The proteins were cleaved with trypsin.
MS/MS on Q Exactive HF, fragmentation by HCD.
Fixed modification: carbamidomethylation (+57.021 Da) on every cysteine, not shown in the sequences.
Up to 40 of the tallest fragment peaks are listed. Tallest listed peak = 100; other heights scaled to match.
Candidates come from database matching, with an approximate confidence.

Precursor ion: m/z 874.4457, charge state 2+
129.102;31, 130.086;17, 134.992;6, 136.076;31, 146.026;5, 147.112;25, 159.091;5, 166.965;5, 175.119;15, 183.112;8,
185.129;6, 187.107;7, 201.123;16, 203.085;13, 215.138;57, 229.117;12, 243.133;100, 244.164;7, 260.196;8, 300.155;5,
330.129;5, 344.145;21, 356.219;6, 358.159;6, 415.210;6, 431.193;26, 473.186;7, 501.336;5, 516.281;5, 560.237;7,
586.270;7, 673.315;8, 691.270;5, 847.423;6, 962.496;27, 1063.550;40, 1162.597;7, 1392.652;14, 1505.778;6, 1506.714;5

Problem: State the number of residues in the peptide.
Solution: Peptide length = 15 residues.

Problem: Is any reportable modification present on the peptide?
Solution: Negative.

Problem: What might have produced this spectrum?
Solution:
  LELDDVTSNMEQIIK, 0.99

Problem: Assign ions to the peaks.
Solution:
- 129.102: y1-H2O
- 130.086: y1-NH3
- 147.112: y1
- 183.112: int(VT-H2O)
- 201.123: int(VT)
- 215.138: a2
- 229.117: int(LD)
- 243.133: b2
- 260.196: y2
- 330.129: int(DDV)
- 344.145: int(LDD)
- 356.219: b3
- 358.159: int(ELD)
- 473.186: int(ELDD)
- 501.336: y4
- 586.270: b5
- 962.496: y8
- 1063.550: y9
- 1162.597: y10
- 1392.652: y12
- 1505.778: y13

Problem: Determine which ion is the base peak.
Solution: Ion: b2. m/z: 243.133. Corresponds to the first 2 residues (LE), charge 1+.

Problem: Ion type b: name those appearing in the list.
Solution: b2, b3 and b5.

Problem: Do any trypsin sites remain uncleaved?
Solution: Missed sites: 0.

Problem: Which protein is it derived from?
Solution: Myosin-6 (MYH6, P13533), residues 1228 to 1242; it is shared, with other genes numbering 1.